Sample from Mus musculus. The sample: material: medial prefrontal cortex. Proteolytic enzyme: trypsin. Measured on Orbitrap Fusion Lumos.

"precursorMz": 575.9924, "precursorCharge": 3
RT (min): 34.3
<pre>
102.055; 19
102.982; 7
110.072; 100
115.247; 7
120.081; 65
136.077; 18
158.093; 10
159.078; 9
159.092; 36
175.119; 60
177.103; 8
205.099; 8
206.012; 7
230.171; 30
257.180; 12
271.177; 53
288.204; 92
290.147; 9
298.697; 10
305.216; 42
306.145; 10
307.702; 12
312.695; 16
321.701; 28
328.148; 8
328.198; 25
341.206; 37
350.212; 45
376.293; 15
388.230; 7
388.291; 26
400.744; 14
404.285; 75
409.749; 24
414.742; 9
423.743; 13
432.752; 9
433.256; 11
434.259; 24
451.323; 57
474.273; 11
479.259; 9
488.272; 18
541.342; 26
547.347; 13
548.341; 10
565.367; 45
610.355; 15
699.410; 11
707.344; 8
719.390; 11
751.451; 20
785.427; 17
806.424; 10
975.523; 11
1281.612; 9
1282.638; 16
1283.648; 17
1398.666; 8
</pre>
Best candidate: (+304.21)-VHTGFEWNK(+304.21) (secure, 99%)
PTMs: a TMTpro tag on the N-terminus and a TMTpro tag on K9
Explained intensity: 59%
Bonds covered: 8 of 8
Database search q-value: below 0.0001
Taxon: Mus musculus
Residues the ladder does not order: none
Peak labels: immonium E = 102.055, immonium H = 110.072, immonium F = 120.081, TG internal = 159.078, immonium W = 159.092, GF-CO internal = 177.103, GF internal = 205.099, b2^2 = 271.177, intact tag = 305.216, TGF internal = 306.145, b3-H2O^2 = 312.695, b3^2 = 321.701, b4-H2O^2 = 341.206, b4^2 = 350.212, a1 = 376.293, b1 = 404.285, b5-H2O^2 = 414.742, b5^2 = 423.743, y1 = 451.323, b6-H2O^2 = 479.259, b6^2 = 488.272, b2 = 541.342, y2-NH3 = 548.341, y2 = 565.367, b4 = 699.410, y3 = 751.451, b6 = 975.523